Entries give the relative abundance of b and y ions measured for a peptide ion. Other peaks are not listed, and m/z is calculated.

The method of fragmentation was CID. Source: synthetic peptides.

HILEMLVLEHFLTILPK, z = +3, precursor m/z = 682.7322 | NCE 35
244.166; 23 y2
251.150; 14 b2
342.736; 3 y6 2+
357.250; 9 y3
369.204; 11 b6 2+
470.334; 9 y4
475.281; 3 b8 2+
484.800; 14 y8 2+
493.277; 6 b4
539.802; 6 b9 2+
549.321; 6 y9 2+
571.381; 9 y5
605.863; 11 y10 2+
608.331; 31 b10 2+
624.317; 6 b5
655.398; 20 y11 2+
711.940; 6 y12 2+
737.401; 9 b6
738.408; 6 b12 2+
777.460; 6 y13 2+
788.931; 26 b13 2+
831.534; 14 y7
836.470; 46 b7
841.981; 9 y14 2+
845.473; 23 b14 2+
898.523; 100 y15 2+
902.016; 14 b15 2+
949.554; 6 b8
955.065; 20 y16 2+
968.593; 11 y8
1078.597; 11 b9
1097.635; 9 y9
1210.719; 6 y10
1553.912; 3 y13

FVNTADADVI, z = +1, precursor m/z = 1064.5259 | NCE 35
532.261; 1 y5
533.272; 4 b5
648.299; 7 b6
704.346; 2 y7
719.336; 9 b7
818.389; 6 y8
834.363; 33 b8
917.457; 2 y9
933.431; 100 b9

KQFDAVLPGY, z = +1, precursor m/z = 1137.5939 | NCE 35
519.256; 6 b4
590.293; 3 b5
689.362; 15 b6
802.446; 100 b7
899.499; 4 b8
956.520; 6 b9

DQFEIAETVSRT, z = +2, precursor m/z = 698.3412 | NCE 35
244.093; 6 b2
276.167; 6 y2
363.199; 11 y3
391.161; 4 b3
462.267; 7 y4
520.204; 7 b4
563.315; 11 y5
633.288; 13 b5
638.812; 100 b11 2+
640.828; 6 y11 2+
692.357; 6 y6
704.325; 2 b6
763.394; 22 y7
833.368; 9 b7
876.479; 11 y8
934.415; 7 b8
1005.521; 7 y9
1033.484; 9 b9
1120.516; 7 b10
1152.589; 9 y10
1276.617; 2 b11

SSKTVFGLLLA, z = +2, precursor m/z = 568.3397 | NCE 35
203.139; 10 y2
303.166; 7 b3
316.223; 10 y3
404.214; 2 b4
410.732; 1 b8 2+
429.307; 1 y4
467.274; 48 b9 2+
481.308; 2 y9 2+
486.329; 10 y5
503.282; 15 b5
523.816; 100 b10 2+
524.824; 4 y10 2+
633.397; 13 y6
650.351; 16 b6
707.372; 2 b7
732.465; 1 y7
820.456; 36 b8
833.513; 5 y8
933.540; 66 b9
961.608; 2 y9

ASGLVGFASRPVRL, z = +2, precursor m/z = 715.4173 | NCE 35
329.182; 6 b4
484.324; 28 y4
485.272; 6 b6
551.330; 6 y10 2+
632.340; 6 b7
636.383; 11 y12 2+
640.425; 17 y5
649.870; 100 b13 2+
679.899; 6 y13 2+
946.510; 28 b10
1002.584; 6 y9
1142.632; 11 b12

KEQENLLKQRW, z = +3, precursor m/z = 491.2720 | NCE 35
205.097; 2 y1
258.145; 2 b2
309.180; 8 y4 2+
361.198; 7 y2
365.722; 8 y5 2+
371.690; 5 b6 2+
422.264; 3 y6 2+
479.285; 38 y7 2+
515.246; 5 b4
543.806; 7 y8 2+
607.836; 43 y9 2+
617.352; 48 y4
629.289; 7 b5
634.359; 8 b10 2+
672.357; 100 y10 2+
730.436; 12 y5
742.373; 17 b6
855.457; 7 b7

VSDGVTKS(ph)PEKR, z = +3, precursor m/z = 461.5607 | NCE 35
175.119; 4 y1
187.108; 11 b2
265.158; 7 y4 2+
303.214; 11 y2
359.156; 4 b4
412.705; 7 y6 2+
432.257; 7 y3
512.763; 7 y8 2+
529.309; 7 y4
541.274; 30 y9 2+
559.272; 11 b6
598.787; 100 y10 2+
642.303; 59 y11 2+

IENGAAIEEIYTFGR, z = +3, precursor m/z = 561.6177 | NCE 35
175.119; 10 y1
232.140; 13 y2
243.134; 50 b2
322.164; 10 y5 2+
357.177; 10 b3
378.706; 7 y6 2+
379.209; 23 y3
414.198; 10 b4
443.227; 10 y7 2+
480.257; 40 y4
485.235; 30 b5
507.748; 23 y8 2+
599.809; 7 y10 2+
635.327; 7 y11 2+
643.320; 87 y5
669.357; 33 b7
720.859; 23 y13 2+
756.404; 20 y6
785.381; 10 y14 2+
798.399; 27 b8
885.446; 7 y7
927.442; 100 b9
1040.526; 20 b10

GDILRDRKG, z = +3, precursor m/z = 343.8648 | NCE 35
173.056; 8 b2
180.621; 12 y3 2+
286.140; 41 b3
316.185; 8 y5 2+
335.680; 4 b6 2+
372.727; 45 y6 2+
413.730; 1 b7 2+
429.269; 100 y7 2+
475.262; 2 y4
477.778; 3 b8 2+
486.783; 18 y8 2+
670.352; 4 b6